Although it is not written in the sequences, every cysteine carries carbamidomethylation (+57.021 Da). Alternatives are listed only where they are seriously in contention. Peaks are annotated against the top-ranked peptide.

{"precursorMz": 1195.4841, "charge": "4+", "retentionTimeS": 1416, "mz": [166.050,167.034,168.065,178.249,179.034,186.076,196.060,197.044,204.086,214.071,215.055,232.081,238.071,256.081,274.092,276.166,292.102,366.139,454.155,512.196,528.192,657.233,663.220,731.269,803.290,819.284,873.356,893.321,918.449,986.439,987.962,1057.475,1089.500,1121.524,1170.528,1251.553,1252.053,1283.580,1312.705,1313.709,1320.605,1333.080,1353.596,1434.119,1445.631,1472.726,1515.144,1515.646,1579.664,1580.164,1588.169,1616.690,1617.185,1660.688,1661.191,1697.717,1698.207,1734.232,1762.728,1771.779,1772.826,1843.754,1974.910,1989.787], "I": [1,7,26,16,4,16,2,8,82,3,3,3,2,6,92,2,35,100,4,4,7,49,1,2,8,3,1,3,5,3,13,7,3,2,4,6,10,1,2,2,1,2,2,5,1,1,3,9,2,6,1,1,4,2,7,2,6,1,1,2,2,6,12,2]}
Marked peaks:
276.17: y2
663.22: b5
873.36: b7
986.44: b8
1057.48: b9
168.07: ox HexNAc-2H2O
186.08: ox HexNAc-H2O
204.09: ox HexNAc
274.09: ox NeuAc-H2O
292.10: ox NeuAc
366.14: ox HexHexNAc
512.20: ox HexHexNAcFuc
528.19: ox Hex2HexNAc
657.23: ox HexHexNAcNeuAc
987.96: Y1^2
1089.50: Y2^2
1170.53: Y3^2
1251.55: Y4^2
1974.91: Y1
1252.05: Y4^2 M+1
Ranking: {"VCQDCPLLAPLN[Glycan:HexNAc5Hex6Fuc1NeuAc3]DTR": 0.90}
Mods: an N-glycan of composition HexNAc5Hex6Fuc1NeuAc3 on N12
Formula: C188H308N30O108S2
Error: +2.1 ppm
Cleavages seen: 5 of 14
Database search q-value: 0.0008
Protein: Alpha-2-HS-glycoprotein (AHSG, P02765)
Organism: Homo sapiens
Neutral mass: 4777.907 Da
Residues the ladder does not order: V1-C5, P6-L7, P10-D13, T14-R15

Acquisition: Species sampled: Homo sapiens. Sample details: material: blood plasma IgG; clinical group: healthy control. Digestion: trypsin. Mass spectrometer: Orbitrap Fusion Lumos. Fragmentation method: HCD.